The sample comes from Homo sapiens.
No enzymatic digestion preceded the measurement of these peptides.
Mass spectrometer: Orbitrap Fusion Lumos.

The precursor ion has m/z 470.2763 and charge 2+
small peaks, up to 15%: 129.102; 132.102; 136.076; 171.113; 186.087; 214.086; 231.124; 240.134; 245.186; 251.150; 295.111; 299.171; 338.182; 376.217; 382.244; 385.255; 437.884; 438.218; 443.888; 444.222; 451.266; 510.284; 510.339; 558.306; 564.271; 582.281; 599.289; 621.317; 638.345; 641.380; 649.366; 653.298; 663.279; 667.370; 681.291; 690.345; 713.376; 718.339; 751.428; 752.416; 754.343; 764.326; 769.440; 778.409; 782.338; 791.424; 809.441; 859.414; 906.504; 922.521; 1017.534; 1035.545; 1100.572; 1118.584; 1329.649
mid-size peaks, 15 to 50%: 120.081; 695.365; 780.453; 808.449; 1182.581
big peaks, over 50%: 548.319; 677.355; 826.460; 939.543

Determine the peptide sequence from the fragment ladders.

Precursor (2+) at m/z 470.2763: neutral mass 938.538 Da.

Here is the y series, read from the C-terminus and starting from water plus a proton (19.018):
y1 132.102: +113.084 = L/I
y2 245.186: +113.084 = L/I
y3 382.244: +137.058 = H
y4 510.339: +128.095 = K
y5 641.380: +131.041 = M
y6 769.440: +128.060 = Q
y7 826.460: +57.020 = G
Gap from the last y ion to MH+: 113.09 = L/I

The b ions, taken from the N-terminus, build up from a proton (1.007):
b2 171.113: +170.106 = a gap that fits A + V, or G + L/I (order open)
b3 299.171: +128.058 = Q
b5 558.306: +259.135 = a gap that fits K + M (order open)
b6 695.365: +137.059 = H
b7 808.449: +113.084 = L/I
MH+ minus water minus the last b ion: 113.09 = L/I

The assignment is IGQMKHIL, and calculation gives its mass as 938.537 Da. The ladders do not distinguish L from I.

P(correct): 98%
Peak labels: 132.102 -> y1; 245.186 -> y2; 382.244 -> y3; 510.339 -> y4; 641.380 -> y5; 769.440 -> y6; 826.460 -> y7; 171.113 -> b2; 299.171 -> b3; 558.306 -> b5; 695.365 -> b6; 808.449 -> b7; 752.416 -> y6-NH3; 809.441 -> y7-NH3; 677.355 -> b6-H2O; 791.424 -> b7-NH3; 667.370 -> a6; 780.453 -> a7; 939.543 -> parent; 186.087 -> internal-GQ; 251.150 -> internal-HI; 510.284 -> internal-MKHI